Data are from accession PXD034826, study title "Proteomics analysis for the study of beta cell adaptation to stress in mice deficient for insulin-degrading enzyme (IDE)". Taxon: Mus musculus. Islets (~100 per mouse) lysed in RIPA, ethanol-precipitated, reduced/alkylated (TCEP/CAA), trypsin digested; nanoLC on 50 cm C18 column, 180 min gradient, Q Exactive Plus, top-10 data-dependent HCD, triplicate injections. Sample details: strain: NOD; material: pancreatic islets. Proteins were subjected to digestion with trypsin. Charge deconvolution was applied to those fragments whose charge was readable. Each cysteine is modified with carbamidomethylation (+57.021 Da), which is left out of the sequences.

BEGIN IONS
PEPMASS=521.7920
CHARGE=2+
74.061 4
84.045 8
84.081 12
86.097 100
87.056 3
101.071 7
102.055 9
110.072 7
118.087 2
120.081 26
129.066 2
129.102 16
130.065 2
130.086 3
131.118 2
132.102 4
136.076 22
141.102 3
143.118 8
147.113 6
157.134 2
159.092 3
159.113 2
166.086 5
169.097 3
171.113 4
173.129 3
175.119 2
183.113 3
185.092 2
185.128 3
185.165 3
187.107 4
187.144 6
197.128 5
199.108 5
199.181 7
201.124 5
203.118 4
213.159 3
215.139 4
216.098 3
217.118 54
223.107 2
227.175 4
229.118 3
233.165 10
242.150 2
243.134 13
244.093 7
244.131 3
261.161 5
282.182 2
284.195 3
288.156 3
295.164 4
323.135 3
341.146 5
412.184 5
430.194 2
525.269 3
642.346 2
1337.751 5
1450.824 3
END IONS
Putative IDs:
1. ETQALVLAPT | 80%
2. something else | 20%
Peak labels: 86.10 = Imm-L/I; 217.12 = y2; 102.06 = a1; 84.05 = Imm-E-H2O; 101.07 = Imm-Q; 199.11 = y2-H2O; 341.15 = b3-H2O; 412.18 = b4-H2O; 74.06 = Imm-T; 284.20 = internal ALV; 525.27 = b5-H2O; 288.16 = y3; 430.19 = b4; 282.18 = internal LAP; 642.35 = b6